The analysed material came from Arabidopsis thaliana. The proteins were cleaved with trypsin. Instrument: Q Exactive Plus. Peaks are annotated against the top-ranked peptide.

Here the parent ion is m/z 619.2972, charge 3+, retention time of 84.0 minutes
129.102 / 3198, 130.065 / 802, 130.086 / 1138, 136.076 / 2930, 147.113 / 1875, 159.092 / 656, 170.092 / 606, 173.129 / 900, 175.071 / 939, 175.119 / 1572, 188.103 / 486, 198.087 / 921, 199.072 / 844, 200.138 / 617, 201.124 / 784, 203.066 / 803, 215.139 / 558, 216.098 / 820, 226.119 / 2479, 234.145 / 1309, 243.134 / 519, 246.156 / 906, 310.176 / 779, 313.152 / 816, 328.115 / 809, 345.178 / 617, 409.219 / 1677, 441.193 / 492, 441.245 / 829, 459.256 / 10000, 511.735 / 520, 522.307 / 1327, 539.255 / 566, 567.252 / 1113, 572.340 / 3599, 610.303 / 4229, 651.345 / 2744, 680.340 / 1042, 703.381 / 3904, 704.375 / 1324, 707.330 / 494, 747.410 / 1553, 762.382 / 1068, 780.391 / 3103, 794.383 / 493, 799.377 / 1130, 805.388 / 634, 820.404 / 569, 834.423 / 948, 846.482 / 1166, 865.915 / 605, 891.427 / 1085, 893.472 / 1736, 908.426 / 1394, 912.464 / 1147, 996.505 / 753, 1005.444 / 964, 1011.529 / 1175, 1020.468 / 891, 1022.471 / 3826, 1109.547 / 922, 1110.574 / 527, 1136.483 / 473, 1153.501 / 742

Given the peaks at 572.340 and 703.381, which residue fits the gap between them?
Observed difference: 131.041. Matching residue: methionine (M). Residue mass: 131.040.

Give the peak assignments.
147.113 y1, 234.145 y2, 459.256 y4, 572.340 y5, 703.381 y6, 834.423 y7, 203.066 b2, 567.252 b5, 680.340 b6, 794.383 b8, 908.426 b9, 1022.471 b10, 511.735 b10^2+, 1153.501 b11, 129.102 y1-18, 130.086 y1-17, 345.178 y3-17, 441.245 y4-18, 1005.444 b10-17, 1136.483 b11-17, 175.071 a2, 539.255 a5, 173.129 internal SI-28, 188.103 internal QS-28, 198.087 internal QS-18, 201.124 internal SI, 216.098 internal QS, 226.119 internal PQ, 313.152 internal PQS

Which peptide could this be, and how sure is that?
DSINHLGGNNMMLPQSK
Assignment confidence: 99%
Lower-ranked matches: none in contention